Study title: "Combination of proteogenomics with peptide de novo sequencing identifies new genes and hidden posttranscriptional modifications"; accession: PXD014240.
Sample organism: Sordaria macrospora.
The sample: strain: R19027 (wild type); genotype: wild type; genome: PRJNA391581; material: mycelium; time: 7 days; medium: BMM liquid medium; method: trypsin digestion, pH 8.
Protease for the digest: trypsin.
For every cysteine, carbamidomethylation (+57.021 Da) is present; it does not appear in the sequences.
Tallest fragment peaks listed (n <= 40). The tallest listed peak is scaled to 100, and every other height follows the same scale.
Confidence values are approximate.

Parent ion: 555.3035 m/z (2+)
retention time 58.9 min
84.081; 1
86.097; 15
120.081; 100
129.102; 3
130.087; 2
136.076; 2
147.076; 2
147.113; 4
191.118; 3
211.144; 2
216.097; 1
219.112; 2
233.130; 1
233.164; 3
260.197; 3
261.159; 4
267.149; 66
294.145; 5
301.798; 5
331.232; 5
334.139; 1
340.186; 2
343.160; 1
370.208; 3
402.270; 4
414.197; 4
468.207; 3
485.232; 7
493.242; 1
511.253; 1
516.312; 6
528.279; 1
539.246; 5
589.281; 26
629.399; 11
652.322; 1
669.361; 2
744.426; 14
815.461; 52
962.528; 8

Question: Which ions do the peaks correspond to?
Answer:
147.11	y1
260.20	y2
331.23	y3
402.27	y4
516.31	y5
629.40	y6
744.43	y7
815.46	y8
962.53	y9
129.10	y1-H2O
130.09	y1-NH3
267.15	a2
191.12	internal-FA-CO
219.11	internal-FA
334.14	internal-FAD
343.16	internal-DLN
370.21	internal-LNAA
414.20	internal-ADLN
84.08	K-NH3 immonium
86.10	L/I immonium
120.08	F immonium

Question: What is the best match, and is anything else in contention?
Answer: FFADLNAAIK
Chance of being right: 99%

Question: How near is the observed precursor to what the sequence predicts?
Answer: The error is +0.7 ppm relative to the theoretical m/z of 555.3031.

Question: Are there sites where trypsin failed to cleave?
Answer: No missed cleavages.

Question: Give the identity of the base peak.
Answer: It is F immonium at m/z 120.081: the immonium ion of phenylalanine.

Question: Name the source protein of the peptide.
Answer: Zinc finger ZPR1-type domain-containing protein (SMACR_06257, A0A8S8ZHM8), residues 465 to 474.